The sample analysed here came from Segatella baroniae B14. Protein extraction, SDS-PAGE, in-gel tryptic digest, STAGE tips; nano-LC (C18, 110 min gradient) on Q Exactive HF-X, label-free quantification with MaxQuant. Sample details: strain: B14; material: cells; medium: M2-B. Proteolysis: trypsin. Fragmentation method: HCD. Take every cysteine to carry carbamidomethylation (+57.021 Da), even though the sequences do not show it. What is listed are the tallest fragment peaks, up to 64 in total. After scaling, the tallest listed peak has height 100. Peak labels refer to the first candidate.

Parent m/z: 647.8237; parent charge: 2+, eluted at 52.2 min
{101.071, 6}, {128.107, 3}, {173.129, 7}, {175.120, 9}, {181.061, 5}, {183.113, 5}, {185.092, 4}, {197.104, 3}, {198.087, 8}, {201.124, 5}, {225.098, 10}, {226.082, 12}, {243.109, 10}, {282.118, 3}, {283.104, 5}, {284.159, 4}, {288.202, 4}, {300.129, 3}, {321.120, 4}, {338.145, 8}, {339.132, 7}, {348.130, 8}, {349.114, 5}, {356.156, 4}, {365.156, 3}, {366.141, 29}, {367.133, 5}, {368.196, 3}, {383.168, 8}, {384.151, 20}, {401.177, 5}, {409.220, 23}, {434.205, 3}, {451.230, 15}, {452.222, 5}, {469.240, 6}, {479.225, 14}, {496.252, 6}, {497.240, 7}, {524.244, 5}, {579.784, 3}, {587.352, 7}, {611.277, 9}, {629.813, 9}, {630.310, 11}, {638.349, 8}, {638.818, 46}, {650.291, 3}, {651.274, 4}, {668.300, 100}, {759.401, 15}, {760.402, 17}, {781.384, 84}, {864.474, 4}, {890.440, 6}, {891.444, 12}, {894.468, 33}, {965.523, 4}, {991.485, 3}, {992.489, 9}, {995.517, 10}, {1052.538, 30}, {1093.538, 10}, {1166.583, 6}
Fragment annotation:
- 175.120: y1 +R
- 409.220: y3 +FS
- 524.244: y4 +D
- 611.277: y5 +S
- 668.300: y6 +G
- 781.384: y7 +I
- 894.468: y8 +I
- 995.517: y9 +T
- 1052.538: y10 +G
- 1166.583: y11 +N
- 243.109: b2 +QN
- 300.129: b3 +G
- 401.177: b4 +T
- 650.291: y6-H2O
- 651.274: y6-NH3
- 225.098: b2-H2O
- 226.082: b2-NH3
- 282.118: b3-H2O
- 283.104: b3-NH3
- 383.168: b4-H2O
- 384.151: b4-NH3
- 496.252: b5-H2O
- 497.240: b5-NH3
- 101.071: a1
- 638.818: parent-H2O^2+
Match: QNGTIIGSDFSR
Confidence in the match: 99%
Runners-up: none close
Elemental formula: C54H87N17O20; Calculated mass: 1293.6313 Da; Mass error: +1.2 ppm; Explained intensity: 62%; Backbone bonds with an ion: 10 of 11; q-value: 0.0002; Protein: TonB-dependent receptor, plug (PBR_0363, D8DY14); Precursor neutral mass: 1293.633 Da